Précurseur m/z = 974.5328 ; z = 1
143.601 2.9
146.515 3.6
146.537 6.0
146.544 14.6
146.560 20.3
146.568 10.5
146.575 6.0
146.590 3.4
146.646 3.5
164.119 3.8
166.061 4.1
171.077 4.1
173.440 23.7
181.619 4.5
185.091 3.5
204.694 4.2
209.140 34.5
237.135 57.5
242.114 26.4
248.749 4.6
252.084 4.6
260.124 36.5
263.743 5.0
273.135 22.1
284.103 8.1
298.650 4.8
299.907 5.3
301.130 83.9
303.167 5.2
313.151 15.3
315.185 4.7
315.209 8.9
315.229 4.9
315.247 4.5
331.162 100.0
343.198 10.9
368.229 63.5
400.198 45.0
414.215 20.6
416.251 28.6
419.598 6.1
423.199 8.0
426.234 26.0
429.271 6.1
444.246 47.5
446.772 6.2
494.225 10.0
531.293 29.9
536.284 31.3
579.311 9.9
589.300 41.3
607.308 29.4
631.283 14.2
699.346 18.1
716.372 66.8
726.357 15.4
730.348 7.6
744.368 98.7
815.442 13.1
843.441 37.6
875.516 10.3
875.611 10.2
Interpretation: TSAAIYHVL, 99%
Mods: none; Intensity explained: 74%; Cleavages seen: 6 of 8; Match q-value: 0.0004; Protein: Dolichyl-diphosphooligosaccharide--protein glycosyltransferase subunit STT3A (STT3A, P46977); Position in protein: 95-103; Protein's organism: Homo sapiens; Residues whose order the peaks leave open: T1-A3
Peak annotations:
368.229 y3
531.293 y4
260.124 b3
331.162 b4
444.246 b5
607.308 b6
744.368 b7
843.441 b8
313.151 b4-H2O
426.234 b5-H2O
589.300 b6-H2O
726.357 b7-H2O
303.167 a4
416.251 a5
579.311 a6
716.372 a7
815.442 a8
209.140 int. HV-CO
237.135 int. HV
273.135 int. YH-CO
301.130 int. YH
343.198 int. SAAI
400.198 int. YHV
414.215 int. IYH

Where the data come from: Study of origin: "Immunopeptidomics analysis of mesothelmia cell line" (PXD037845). The material is from Homo sapiens. The peptides under study were measured in the absence of a protease digestion step. Data were collected on Orbitrap Fusion.